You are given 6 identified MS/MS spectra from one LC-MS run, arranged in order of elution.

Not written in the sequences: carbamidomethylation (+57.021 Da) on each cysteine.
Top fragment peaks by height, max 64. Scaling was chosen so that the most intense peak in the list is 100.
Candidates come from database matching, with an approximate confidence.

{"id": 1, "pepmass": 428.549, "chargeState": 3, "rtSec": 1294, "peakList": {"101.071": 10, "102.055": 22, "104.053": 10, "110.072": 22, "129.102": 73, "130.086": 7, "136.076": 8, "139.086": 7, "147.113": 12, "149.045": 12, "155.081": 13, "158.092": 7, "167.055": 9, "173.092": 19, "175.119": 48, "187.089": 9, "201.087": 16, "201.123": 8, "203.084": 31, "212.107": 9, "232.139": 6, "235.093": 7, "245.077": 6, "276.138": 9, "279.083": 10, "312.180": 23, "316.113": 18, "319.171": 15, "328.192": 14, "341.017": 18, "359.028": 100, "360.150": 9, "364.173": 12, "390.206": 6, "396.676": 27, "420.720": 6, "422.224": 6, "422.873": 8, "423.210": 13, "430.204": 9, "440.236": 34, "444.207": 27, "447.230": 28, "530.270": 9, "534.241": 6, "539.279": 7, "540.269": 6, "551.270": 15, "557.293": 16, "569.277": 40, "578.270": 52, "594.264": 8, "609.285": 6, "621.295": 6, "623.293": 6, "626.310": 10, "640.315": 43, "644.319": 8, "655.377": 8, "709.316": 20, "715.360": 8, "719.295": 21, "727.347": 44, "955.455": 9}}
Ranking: {"KAEDLSAEQHR": "high, 99%"}
Cleavages seen: 9 of 10
Organism: Mus musculus
Matched peaks:
mz,ion
101.071,Q immonium
102.055,E immonium
110.072,H immonium
158.092,y1-NH3
173.092,int. AE-CO
175.119,y1
201.087,int. AE
201.123,int. LS
212.107,y3-NH3^2+
245.077,int. ED
276.138,y4-H2O^2+
312.180,y2
316.113,int. AED
364.173,y6^2+
420.720,y7^2+
422.224,y3-H2O
422.873,precursor-NH3^3+
423.210,y3-NH3
440.236,y3
444.207,b4
534.241,y9-NH3^2+
539.279,b5-H2O
540.269,b5-NH3
551.270,y4-H2O
557.293,b5
569.277,y4
578.270,y10^2+
623.293,y5-NH3
626.310,b6-H2O
640.315,y5
644.319,b6
715.360,b7
727.347,y6
955.455,y8

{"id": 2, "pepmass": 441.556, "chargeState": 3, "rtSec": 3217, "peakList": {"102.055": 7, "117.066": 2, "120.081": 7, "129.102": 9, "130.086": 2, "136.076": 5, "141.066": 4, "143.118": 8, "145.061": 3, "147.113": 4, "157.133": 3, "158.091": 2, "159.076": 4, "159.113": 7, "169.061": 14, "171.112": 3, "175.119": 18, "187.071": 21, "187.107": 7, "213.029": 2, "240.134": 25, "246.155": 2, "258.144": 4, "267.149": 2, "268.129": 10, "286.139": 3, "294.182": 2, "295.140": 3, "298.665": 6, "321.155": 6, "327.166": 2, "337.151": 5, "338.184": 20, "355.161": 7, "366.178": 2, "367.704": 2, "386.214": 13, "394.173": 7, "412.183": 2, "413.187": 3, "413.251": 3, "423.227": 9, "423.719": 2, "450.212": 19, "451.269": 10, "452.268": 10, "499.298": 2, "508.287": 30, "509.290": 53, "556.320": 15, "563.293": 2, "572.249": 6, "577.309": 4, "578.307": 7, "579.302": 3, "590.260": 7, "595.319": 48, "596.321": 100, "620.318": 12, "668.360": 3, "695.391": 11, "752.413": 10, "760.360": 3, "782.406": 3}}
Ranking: {"KNMESIGLGM[+15.9949]AR": "fairly high, 90%"}
Cleavages seen: 6 of 11
Organism: Mus musculus
Matched peaks:
mz,ion
102.055,E immonium
158.091,y1-NH3
175.119,y1
246.155,y2
386.214,y4-CH4SO
450.212,y4
499.298,y5-CH4SO
556.320,y6-CH4SO
563.293,y5
572.249,b5-H2O
590.260,b5
620.318,y6
760.360,b7

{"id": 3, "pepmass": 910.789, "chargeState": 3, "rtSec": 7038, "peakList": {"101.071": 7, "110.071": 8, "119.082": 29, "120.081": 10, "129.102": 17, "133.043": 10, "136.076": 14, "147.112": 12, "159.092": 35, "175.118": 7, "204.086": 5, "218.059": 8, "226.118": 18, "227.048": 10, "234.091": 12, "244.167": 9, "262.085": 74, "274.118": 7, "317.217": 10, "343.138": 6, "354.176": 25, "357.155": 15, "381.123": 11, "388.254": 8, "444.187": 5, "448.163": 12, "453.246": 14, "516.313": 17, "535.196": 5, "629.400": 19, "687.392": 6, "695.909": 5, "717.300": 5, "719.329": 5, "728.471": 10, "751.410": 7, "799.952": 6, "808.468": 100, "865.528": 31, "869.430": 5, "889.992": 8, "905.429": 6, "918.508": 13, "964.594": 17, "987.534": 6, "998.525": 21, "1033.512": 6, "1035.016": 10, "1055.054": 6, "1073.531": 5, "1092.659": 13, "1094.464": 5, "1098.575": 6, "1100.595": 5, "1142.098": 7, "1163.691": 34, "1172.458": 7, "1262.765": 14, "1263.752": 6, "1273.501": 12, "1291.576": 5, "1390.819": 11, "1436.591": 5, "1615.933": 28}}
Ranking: {"TCWSSLCGYPQQVAQVHVLGAAGLK": "high, 99%"}
Cleavages seen: 20 of 24
Organism: Mus musculus
Matched peaks:
mz,ion
101.071,Q immonium
110.071,H immonium
129.102,y1-H2O
133.043,C(cam) immonium
136.076,Y immonium
147.112,y1
159.092,W immonium
218.059,int. CG
226.118,int. PQ
234.091,a2
262.085,b2
274.118,int. WS
317.217,y3
354.176,int. PQQ
381.123,int. CGY
388.254,y4
448.163,b3
453.246,int. PQQV
516.313,y6
535.196,b4
629.400,y7
687.392,y14-NH3^2+
695.909,y14^2+
717.300,b6-H2O
728.471,y8
799.952,y16-NH3^2+
808.468,y16^2+
865.528,y9
889.992,y17^2+
918.508,y18^2+
964.594,y10
998.525,y19^2+
1055.054,y20^2+
1092.659,y11
1098.575,y21^2+
1142.098,y22^2+
1163.691,y12
1262.765,y13
1390.819,y14
1615.933,y16

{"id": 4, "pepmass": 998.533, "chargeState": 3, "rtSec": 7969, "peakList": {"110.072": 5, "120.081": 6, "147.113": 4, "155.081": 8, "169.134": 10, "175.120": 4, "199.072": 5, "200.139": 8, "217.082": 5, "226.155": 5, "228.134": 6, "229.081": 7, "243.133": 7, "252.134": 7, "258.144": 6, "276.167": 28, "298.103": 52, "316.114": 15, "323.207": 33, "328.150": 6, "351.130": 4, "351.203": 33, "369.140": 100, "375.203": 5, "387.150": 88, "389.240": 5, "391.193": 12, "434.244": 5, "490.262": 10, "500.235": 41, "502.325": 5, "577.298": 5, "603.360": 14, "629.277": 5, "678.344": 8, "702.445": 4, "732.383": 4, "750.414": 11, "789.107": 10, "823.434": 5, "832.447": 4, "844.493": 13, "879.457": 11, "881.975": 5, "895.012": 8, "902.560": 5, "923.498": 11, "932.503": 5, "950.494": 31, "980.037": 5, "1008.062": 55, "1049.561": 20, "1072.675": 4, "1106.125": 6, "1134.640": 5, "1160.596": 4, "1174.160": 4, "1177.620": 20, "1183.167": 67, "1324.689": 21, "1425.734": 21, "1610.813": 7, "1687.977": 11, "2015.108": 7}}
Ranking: {"[+42.0106]-GESALEPGPVPETPAGGPVHAVTVVTLLEK": "high, 99%"}
Cleavages seen: 16 of 29
Organism: Mus musculus
Matched peaks:
mz,ion
110.072,H immonium
147.113,y1
155.081,int. PG
199.072,int. ES-H2O
217.082,int. ES
229.081,b2
243.133,int. LE
252.134,int. PGP
258.144,y2-H2O
298.103,b3-H2O
316.114,b3
328.150,int. PET
351.203,int. PGPV
369.140,b4-H2O
387.150,b4
389.240,y3
500.235,b5
502.325,y4
577.298,int. PGPVPE
629.277,b6
702.445,y6
844.493,y17^2+
895.012,y18^2+
902.560,y8
1008.062,y20^2+
1072.675,y10
1106.125,y22^2+
1134.640,y23^2+
1174.160,y24-H2O^2+
1183.167,y24^2+
1687.977,y17
2015.108,y20
Apparently also in the isolation window: GLSEGQTFQVAEFIVDTR [z=2] - y1 175.120, y2 276.167, y3 391.193, y4 490.262, y6 750.414, y7 879.457, y8 950.494, y9 1049.561, y10 1177.620, y11 1324.689, y12 1425.734, y14 1610.813

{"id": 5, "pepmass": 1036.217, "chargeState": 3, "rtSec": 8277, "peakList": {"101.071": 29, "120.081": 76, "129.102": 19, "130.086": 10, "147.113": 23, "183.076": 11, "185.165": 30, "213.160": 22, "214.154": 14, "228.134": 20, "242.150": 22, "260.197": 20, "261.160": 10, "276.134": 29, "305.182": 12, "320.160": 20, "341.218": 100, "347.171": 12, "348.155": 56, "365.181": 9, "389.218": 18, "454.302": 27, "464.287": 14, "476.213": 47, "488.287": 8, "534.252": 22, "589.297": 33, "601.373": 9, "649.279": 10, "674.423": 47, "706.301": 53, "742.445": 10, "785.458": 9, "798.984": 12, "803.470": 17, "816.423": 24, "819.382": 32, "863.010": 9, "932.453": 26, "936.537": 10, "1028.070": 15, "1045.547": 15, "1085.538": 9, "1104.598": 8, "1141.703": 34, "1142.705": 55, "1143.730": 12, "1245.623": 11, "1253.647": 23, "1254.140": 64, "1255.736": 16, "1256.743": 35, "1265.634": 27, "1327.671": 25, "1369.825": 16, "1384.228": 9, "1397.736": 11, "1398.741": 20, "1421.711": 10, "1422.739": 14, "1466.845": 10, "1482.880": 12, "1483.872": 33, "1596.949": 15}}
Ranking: {"LVQLFPSDTTLKNDLGVGYLLLGDNDSAK": "high, 99%"}
Cleavages seen: 13 of 28
Organism: Mus musculus
Matched peaks:
mz,ion
101.071,Q immonium
120.081,F immonium
129.102,y1-H2O
130.086,y1-NH3
147.113,y1
185.165,a2
213.160,b2
305.182,y3
320.160,int. VGY
341.218,b3
389.218,int. QLF
454.302,b4
488.287,int. VQLF
534.252,y5
601.373,b5
649.279,y6
706.301,y7
785.458,b7
816.423,y16-H2O^2+
819.382,y8
1045.547,y10
1253.647,y24^2+
1254.140,y24^2+ isotope
1265.634,y12

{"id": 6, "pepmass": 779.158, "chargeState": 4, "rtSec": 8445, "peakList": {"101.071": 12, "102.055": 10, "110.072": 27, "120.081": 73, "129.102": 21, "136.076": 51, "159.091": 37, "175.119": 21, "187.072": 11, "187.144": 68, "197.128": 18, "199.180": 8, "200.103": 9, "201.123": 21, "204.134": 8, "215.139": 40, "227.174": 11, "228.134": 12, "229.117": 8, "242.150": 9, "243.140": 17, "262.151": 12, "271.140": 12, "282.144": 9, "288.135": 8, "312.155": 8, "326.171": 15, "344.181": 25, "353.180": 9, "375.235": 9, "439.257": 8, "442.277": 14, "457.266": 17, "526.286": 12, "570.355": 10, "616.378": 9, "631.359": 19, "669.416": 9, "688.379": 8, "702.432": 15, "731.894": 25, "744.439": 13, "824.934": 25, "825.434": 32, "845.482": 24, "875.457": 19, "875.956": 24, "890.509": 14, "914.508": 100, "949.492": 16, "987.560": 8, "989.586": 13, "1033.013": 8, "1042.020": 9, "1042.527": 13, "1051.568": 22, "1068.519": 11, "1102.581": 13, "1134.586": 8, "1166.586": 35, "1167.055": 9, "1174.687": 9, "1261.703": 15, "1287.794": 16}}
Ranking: {"LTELLVQAYGEFTWSNPLHPDIFPGLR": "high, 99%"}
Cleavages seen: 16 of 26
Organism: Mus musculus
Matched peaks:
mz,ion
101.071,Q immonium
102.055,E immonium
110.072,H immonium
120.081,F immonium
136.076,Y immonium
159.091,W immonium
175.119,y1
187.072,int. GE
187.144,a2
197.128,b2-H2O
199.180,int. LL-CO
200.103,int. QA
201.123,int. DI-CO
215.139,b2
227.174,int. LL
228.134,int. VQ
229.117,int. DI
288.135,int. TW
326.171,b3-H2O
344.181,b3
439.257,b4-H2O
442.277,y4
457.266,b4
526.286,y9^2+
570.355,b5
631.359,y11^2+
669.416,b6
688.379,y12^2+
702.432,y6
731.894,y13^2+
824.934,y14^2+
825.434,y14^2+ isotope
875.457,y15^2+
875.956,y15^2+ isotope
914.508,y8
1033.013,y18-H2O^2+
1042.020,y18^2+
1042.527,y18^2+ isotope
1051.568,y9
1261.703,y11

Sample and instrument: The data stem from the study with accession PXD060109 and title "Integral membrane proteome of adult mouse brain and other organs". Source organism: Mus musculus. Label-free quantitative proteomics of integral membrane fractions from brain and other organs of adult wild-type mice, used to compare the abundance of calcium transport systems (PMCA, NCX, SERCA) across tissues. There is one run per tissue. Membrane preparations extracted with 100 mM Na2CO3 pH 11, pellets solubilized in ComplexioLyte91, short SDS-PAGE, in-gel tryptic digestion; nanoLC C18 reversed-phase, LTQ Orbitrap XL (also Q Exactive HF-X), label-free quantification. The sample: genotype: wild type; material: bladder; extract: integral membrane fraction (carbonate-extracted); time: adult. The proteins underwent trypsin digestion.